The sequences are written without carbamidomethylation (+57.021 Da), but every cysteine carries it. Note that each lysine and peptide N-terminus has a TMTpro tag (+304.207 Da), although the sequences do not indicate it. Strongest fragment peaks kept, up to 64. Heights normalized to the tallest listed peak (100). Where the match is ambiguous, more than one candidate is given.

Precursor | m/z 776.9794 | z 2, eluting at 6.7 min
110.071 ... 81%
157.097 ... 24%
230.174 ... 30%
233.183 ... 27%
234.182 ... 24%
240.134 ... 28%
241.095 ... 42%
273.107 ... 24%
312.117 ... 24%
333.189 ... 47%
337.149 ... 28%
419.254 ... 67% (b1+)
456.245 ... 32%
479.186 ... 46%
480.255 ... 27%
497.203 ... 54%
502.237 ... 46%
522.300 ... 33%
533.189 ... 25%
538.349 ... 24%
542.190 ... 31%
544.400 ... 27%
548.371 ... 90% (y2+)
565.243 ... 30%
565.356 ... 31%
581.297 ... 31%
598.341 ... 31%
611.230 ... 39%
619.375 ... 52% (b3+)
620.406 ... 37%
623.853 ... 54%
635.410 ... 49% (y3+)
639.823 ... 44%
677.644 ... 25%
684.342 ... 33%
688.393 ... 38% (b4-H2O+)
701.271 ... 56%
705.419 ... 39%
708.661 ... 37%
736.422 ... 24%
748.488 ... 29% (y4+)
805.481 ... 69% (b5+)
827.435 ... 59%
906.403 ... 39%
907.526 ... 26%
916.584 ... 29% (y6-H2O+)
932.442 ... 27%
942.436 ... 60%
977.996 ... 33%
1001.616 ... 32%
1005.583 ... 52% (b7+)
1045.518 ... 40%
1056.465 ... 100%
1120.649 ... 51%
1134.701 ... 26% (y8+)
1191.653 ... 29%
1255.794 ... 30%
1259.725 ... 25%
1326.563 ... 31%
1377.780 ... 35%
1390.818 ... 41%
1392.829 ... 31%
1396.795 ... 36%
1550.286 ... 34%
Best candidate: NSLSVLSPK
Certainty: 98%
Calculated monoisotopic mass: 1551.9481 Da; Precursor error: -2.5 ppm; Share of listed intensity explained: 20%; Bond coverage: 5 of 8; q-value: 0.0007; From protein: Volume-regulated anion channel subunit LRRC8C (LRRC8C, Q8TDW0)

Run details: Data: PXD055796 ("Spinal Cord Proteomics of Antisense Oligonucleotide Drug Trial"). The sample material stems from Homo sapiens. Sample details: run type: fraction series; material: spinal cord tissue; extract: high-pH reversed-phase peptide fraction; fraction: 23. The peptides result from digestion with trypsin. Fragmentation was carried out by HCD, with Orbitrap Astral as the instrument.